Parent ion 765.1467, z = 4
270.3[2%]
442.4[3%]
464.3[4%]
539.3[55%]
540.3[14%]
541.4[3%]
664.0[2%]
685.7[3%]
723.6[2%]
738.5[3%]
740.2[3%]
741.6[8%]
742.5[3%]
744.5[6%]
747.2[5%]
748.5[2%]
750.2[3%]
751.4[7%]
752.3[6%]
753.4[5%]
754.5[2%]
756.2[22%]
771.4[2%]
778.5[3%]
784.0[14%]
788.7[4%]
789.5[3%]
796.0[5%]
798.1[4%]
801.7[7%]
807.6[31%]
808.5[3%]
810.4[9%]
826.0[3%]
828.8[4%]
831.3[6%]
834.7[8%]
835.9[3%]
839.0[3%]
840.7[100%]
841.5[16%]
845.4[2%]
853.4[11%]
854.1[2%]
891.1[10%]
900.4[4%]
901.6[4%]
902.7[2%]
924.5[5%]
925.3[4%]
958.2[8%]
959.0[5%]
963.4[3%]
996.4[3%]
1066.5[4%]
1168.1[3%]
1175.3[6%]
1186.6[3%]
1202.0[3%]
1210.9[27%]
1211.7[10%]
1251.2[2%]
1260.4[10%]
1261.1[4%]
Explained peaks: 442.4 [y(4)], 539.3 [y(5) +P], 756.2 [y(20)³⁺], 810.4 [y(21)³⁺ +Y], 853.4 [y(22)³⁺ +E], 891.1 [y(23)³⁺ +L], 1175.3 [b(20)²⁺], 1210.9 [b(21)²⁺ +A], 807.6 [b(21)³⁺], 1260.4 [b(22)²⁺ +V], 840.7 [b(22)³⁺], 540.3 [y(5) isotope]
ID: GQTTLEYRPVIDTTLNKEC[Carbamidomethyl]EAVPPAVR (prob. 0.99)
Modifications: carbamidomethylation on C19
Monoisotopic mass: 3056.5601 Da
Precursor error: -0.8 ppm
Share of listed intensity explained: 57%
Bonds covered: 8 of 26
Residues the ladder does not order: G1-T4, R8-E20, P24-R27

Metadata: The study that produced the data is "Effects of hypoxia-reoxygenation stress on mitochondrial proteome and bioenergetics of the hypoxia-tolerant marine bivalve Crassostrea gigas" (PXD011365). The sample analysed here came from Magallana gigas. Sample details: material: gill mitochondria; extract: phosphoprotein-enriched mitochondrial proteins. For digestion, trypsin was used. Fragment m/z values are accurate only to about 0.5.